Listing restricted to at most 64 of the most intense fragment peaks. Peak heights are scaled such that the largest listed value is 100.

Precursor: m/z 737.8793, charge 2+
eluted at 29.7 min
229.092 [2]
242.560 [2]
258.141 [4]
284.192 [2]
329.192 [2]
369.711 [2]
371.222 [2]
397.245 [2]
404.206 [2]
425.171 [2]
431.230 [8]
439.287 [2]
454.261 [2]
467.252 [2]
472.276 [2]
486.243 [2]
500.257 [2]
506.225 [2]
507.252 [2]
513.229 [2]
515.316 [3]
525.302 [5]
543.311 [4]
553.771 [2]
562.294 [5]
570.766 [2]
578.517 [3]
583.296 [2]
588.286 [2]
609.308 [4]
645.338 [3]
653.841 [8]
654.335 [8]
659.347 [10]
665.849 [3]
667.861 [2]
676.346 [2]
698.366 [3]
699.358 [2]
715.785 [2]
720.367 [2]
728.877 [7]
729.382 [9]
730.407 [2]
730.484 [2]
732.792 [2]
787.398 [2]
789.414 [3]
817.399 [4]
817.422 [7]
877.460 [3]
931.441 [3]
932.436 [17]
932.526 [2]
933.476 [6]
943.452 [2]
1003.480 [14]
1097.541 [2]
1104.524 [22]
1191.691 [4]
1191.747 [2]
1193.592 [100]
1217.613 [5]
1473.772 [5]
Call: GSLLTADSADIAGQR (confidence 99%)
Elemental formula: C60H103N19O24; Backbone bonds with an ion: 9 of 14; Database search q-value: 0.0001; Protein's organism: Caulobacter vibrioides; Order not shown by the fragments: G1-S2, S8-A9, A12-R15
Peak assignments:
| m/z | ion |
|---|---|
| 258.141 | b3 |
| 371.222 | b4 |
| 431.230 | y4 |
| 454.261 | b5-H2O |
| 472.276 | b5 |
| 515.316 | a6 |
| 525.302 | b6-H2O |
| 543.311 | b6 |
| 609.308 | y12^2 |
| 659.347 | y6 |
| 665.849 | y13^2 |
| 728.877 | precursor-H2O^2 |
| 729.382 | precursor-H2O^2 M+1 |
| 817.422 | y8 |
| 931.441 | b10 |
| 932.436 | y9 |
| 1003.480 | y10 |
| 1097.541 | b12-H2O |
| 1104.524 | y11 |
| 1217.613 | y12 |

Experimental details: The sample derives from Caulobacter vibrioides NA1000. Conditions of this sample: strain: NA1000; medium: PYE. The sample was digested using trypsin. The instrument used was timsTOF Pro.